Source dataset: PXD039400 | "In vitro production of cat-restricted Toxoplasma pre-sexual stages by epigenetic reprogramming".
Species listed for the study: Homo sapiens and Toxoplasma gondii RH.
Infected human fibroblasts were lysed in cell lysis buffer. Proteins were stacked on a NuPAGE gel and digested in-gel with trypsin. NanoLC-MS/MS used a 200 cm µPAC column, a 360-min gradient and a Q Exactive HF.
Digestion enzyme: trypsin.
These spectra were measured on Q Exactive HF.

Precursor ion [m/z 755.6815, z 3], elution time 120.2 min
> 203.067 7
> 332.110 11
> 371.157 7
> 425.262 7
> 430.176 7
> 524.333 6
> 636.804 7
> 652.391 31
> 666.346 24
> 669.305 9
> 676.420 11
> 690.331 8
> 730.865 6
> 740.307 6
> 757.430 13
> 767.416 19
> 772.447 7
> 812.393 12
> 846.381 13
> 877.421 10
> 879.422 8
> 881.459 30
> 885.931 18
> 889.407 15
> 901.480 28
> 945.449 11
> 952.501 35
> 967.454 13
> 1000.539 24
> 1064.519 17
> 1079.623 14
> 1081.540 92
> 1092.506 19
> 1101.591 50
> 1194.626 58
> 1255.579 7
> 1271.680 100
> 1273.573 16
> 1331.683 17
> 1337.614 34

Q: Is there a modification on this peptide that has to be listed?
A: No reportable modification.

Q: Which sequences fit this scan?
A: SDEYFYEHIEANDGAVHLR
Probability correct: 99%
Could also be: none

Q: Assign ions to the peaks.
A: 425.262 -> y(3), 524.333 -> y(4), 652.391 -> y(6), 767.416 -> y(7), 881.459 -> y(8), 952.501 -> y(9), 1081.540 -> y(10), 1194.626 -> y(11), 1331.683 -> y(12), 666.346 -> y(12)++, 730.865 -> y(13)++, 812.393 -> y(14)++, 885.931 -> y(15)++, 203.067 -> b(2), 332.110 -> b(3), 1064.519 -> y(10)-NH3, 877.421 -> y(15)-NH3++

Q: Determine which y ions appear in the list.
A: y3, y4, y6, y7, y8, y9, y10, y11, y12, y13, y14 and y15.

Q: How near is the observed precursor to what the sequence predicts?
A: Theoretical m/z 755.6784; mass error +4.1 ppm.

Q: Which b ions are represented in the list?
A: b2 and b3.

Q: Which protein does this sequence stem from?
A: Emp24/gp25L/p24 family protein (BN1205_094830, B6KAE3, Toxoplasma gondii), residues 431 to 449.